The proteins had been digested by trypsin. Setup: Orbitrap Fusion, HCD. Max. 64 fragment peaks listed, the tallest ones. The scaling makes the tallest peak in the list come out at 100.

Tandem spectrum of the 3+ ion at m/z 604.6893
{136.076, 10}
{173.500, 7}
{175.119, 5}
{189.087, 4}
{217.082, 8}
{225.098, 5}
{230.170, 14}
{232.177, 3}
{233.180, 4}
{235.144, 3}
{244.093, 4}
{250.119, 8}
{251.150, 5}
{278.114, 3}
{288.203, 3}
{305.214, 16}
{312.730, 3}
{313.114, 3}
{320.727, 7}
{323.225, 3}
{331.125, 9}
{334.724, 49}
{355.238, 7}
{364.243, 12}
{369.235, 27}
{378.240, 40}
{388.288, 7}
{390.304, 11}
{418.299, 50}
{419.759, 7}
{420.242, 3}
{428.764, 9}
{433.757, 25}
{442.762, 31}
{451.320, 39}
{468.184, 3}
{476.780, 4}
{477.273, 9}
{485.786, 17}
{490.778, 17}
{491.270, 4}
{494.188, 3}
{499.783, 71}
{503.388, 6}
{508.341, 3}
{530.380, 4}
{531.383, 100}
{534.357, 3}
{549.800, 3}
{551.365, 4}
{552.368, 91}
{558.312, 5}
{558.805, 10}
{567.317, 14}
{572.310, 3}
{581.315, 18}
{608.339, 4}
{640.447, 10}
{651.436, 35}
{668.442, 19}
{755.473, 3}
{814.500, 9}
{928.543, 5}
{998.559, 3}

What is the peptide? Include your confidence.
(+304.21)-LLHSENYVTK(+304.21)
Match confidence: firm, 99%

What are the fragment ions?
{"531.383": "b(2)", "552.368": "y(2)", "499.783": "b(6)²⁺", "418.299": "b(1)", "334.724": "b(3)²⁺", "378.240": "b(4)²⁺", "451.320": "y(1)", "651.436": "y(3)", "442.762": "b(5)²⁺", "369.235": "b(4)-H2O²⁺", "433.757": "b(5)-H2O²⁺", "668.442": "b(3)", "581.315": "b(7)²⁺", "490.778": "b(6)-H2O²⁺", "305.214": "cleaved tag", "390.304": "a(1)", "136.076": "imm(Y)", "640.447": "a(3)", "331.125": "internal-SEN", "814.500": "y(4)", "217.082": "internal-SE", "250.119": "internal-NY-CO", "503.388": "a(2)", "225.098": "internal-HS", "928.543": "y(5)", "251.150": "internal-LH", "491.270": "b(6)-NH3²⁺", "189.087": "internal-SE-CO", "244.093": "internal-EN", "278.114": "internal-NY", "534.357": "y(2)-H2O", "468.184": "internal-HSEN", "572.310": "b(7)-H2O²⁺", "494.188": "internal-SENY", "313.114": "internal-SEN-H2O", "998.559": "b(6)", "755.473": "b(4)"}

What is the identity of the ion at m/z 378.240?
m/z 378.240: b(4)²⁺, the first 4 residues (LLHS), charge 2+.

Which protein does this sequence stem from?
Calcium binding protein 39 (Cab39, A0A0G2JZH0), residues 318 to 327.

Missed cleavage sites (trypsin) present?
Zero missed sites.